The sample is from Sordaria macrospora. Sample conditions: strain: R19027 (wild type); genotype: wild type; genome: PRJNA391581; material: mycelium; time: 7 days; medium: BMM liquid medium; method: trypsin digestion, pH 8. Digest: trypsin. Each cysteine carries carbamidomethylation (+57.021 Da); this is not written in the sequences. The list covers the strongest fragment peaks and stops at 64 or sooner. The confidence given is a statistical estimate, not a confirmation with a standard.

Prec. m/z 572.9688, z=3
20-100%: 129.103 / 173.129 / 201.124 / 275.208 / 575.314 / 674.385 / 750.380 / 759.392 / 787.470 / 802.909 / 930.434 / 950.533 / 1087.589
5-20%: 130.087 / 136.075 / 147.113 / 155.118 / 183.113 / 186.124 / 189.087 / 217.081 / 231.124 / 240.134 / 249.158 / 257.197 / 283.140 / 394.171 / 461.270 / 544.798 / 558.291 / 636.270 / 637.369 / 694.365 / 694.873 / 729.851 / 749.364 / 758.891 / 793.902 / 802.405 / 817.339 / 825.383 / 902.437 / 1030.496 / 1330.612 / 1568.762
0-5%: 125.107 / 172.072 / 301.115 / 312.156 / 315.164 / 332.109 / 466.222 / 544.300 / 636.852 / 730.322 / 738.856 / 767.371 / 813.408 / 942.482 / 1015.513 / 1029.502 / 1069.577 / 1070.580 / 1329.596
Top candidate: LSEDGKHYIVNGEKK, probability 99%
PTMs: none; Precursor mass error: +0.2 ppm; Bond coverage: 12 of 14; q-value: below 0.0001; Protein's organism: Sordaria macrospora; Precursor neutral mass: 1715.885 Da; Stretches of unproven order: G5-K6, G12-E13
Fragment matches: y1 = 147.113, y2 = 275.208, y4 = 461.270, y5 = 575.314, y6 = 674.385, y7 = 787.470, y8 = 950.533, y9 = 1087.589, y9²⁺ = 544.300, y11²⁺ = 636.852, y12²⁺ = 694.365, y13²⁺ = 758.891, y14²⁺ = 802.405, b2 = 201.124, b7 = 767.371, b8 = 930.434, y1-H2O = 129.103, y1-NH3 = 130.087, y2-H2O = 257.197, y5-NH3 = 558.291, y9-H2O = 1069.577, y9-NH3 = 1070.580, y13-NH3²⁺ = 750.380, y14-NH3²⁺ = 793.902, b2-H2O = 183.113, b3-H2O = 312.156, b7-H2O = 749.364, a2 = 173.129, a8 = 902.437, internal-NG = 172.072, internal-GK = 186.124, internal-SE-CO = 189.087, internal-SE = 217.081, internal-NGE = 301.115, internal-GEK = 315.164, internal-SED = 332.109, immonium Y = 136.075